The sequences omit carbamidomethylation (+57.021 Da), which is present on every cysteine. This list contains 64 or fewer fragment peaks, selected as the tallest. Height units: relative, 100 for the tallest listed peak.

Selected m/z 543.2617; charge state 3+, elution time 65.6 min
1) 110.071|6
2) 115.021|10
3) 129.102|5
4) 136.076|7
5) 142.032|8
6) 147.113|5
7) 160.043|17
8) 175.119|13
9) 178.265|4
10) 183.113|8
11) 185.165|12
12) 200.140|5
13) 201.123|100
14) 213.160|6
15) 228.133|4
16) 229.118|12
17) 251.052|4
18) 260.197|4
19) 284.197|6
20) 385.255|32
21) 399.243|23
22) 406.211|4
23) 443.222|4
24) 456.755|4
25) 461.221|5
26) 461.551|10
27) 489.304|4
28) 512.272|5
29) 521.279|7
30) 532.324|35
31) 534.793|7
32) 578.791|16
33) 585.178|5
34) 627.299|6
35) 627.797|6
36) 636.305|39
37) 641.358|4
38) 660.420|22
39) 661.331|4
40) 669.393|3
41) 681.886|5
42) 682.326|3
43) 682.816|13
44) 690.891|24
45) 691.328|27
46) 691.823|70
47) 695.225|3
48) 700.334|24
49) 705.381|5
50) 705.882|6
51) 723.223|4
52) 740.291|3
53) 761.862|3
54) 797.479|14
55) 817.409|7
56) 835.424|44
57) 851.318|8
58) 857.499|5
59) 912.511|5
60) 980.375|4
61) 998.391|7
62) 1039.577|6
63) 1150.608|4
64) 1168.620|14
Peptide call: DLQDDEDHKFPIR (firm)
Calculated monoisotopic mass: 1626.7638 Da
Precursor mass error: -0.3 ppm
Cleavages seen: 10 of 12
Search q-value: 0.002
From protein: Condensin complex subunit 2 (BRN1, P38170)
Location: 620-632
Organism: Saccharomyces cerevisiae
Peptide ends: one end was not made by the enzyme
Fragment assignments:
| m/z | ion |
|---|---|
| 110.071 | immonium H |
| 175.119 | y1 |
| 201.123 | a2 |
| 229.118 | b2 |
| 385.255 | y3 |
| 399.243 | y6++ |
| 456.755 | y7++ |
| 512.272 | y8-H2O++ |
| 521.279 | y8++ |
| 532.324 | y4 |
| 578.791 | y9++ |
| 627.299 | y10-H2O++ |
| 627.797 | y10-NH3++ |
| 636.305 | y10++ |
| 660.420 | y5 |
| 691.328 | y11-H2O++ |
| 691.823 | y11-NH3++ |
| 700.334 | y11++ |
| 797.479 | y6 |
| 912.511 | y7 |

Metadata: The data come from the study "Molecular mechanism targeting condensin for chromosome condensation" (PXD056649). The sample derives from Saccharomyces cerevisiae. Sample conditions: material: recombinant full-length Sgo1 with condensin holo-complex; treatment: BS3 crosslinking; extract: gel band, GluC then trypsin digest. Digestion enzyme: trypsin. MS/MS acquired on Orbitrap Fusion Lumos.